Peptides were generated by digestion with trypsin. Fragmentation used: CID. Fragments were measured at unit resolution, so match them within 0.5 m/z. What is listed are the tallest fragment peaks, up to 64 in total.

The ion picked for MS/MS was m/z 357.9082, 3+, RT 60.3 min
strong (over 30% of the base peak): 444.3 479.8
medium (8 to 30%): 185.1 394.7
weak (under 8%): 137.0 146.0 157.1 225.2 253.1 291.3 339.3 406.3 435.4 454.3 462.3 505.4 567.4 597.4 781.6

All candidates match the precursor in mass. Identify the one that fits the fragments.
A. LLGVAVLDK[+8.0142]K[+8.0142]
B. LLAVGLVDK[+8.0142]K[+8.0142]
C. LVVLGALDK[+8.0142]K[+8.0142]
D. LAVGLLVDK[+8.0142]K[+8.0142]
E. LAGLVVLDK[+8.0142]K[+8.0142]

Answer: D
The number of matched b and y ions is 7 for A, 9 for B, 5 for C, 12 for D and 8 for E.

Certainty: 99%
Peak labels:
- y8²⁺, 444.3
- y9²⁺, 479.8
- b2, 185.1
- y7²⁺, 394.7
- a2, 157.1
- y2, 291.3
- y4, 505.4
- b8, 781.6
- b5, 454.3
- b6, 567.4
- y4²⁺, 253.1
- y3, 406.3